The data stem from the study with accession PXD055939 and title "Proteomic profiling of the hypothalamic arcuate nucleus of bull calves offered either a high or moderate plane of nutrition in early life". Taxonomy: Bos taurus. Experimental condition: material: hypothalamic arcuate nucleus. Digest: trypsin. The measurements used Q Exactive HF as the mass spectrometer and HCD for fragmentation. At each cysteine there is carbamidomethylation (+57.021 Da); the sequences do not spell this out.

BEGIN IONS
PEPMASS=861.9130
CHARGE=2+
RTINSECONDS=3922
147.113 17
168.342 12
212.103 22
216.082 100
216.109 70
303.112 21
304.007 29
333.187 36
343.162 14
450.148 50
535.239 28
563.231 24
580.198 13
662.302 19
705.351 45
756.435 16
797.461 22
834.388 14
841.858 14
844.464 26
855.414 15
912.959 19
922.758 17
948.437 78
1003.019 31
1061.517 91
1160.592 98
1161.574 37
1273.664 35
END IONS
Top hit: NMGM[+15.9949]IVINEGSLDGTR
Reliability: 0.95
Other contenders: none
Intensity explained: 53% | Bonds covered: 8 of 15 | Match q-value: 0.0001 | Source protein: Probable phospholipid-transporting ATPase IA (ATP8A1, Q29449) | Organism: Bos taurus
Peak labels: y3 = 333.19; y7 = 705.35; y8 = 834.39; y9 = 948.44; y10 = 1061.52; y11 = 1160.59; y12 = 1273.66; b3 = 303.11; b4 = 450.15; b5 = 563.23; b6 = 662.30; a5 = 535.24